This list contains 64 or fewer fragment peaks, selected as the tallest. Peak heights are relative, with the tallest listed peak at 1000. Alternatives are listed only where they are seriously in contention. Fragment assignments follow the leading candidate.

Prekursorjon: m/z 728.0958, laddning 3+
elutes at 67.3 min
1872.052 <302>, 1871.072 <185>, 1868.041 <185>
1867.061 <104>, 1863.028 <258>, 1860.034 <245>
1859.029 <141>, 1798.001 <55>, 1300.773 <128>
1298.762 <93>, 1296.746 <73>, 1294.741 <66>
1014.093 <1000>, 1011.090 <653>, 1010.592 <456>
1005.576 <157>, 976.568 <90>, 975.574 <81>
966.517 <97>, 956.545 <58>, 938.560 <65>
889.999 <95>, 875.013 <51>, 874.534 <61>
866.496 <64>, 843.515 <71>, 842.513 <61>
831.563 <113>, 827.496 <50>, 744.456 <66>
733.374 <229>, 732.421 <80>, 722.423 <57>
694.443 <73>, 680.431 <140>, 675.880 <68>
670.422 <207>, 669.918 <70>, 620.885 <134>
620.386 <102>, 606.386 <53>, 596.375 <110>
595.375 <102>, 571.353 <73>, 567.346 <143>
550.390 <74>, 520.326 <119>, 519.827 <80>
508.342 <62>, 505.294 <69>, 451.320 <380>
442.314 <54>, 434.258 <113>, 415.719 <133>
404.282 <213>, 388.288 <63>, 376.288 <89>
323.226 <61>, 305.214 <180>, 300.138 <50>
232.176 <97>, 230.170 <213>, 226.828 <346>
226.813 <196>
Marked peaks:
451.32	y1
442.31	y2^2
890.00	y10^2
404.28	b1
567.35	b2
680.43	b3
827.50	b4
956.55	b5
519.83	y4-NH3^2
376.29	a1
722.42	prec-NH3^3
305.21	intact tag
Match: [TMTpro]-VYIFENGGDK[TMTpro]K[TMTpro] [0.99]
Elemental formula: C82[13C]21H163N17[15N]6O27; Monoisotopic mass: 2181.2615 Da; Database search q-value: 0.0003; Observed mass: 2181.266 Da

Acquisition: Digestion enzyme: trypsin. The mass spectrometer used for acquisition was Orbitrap Fusion Lumos.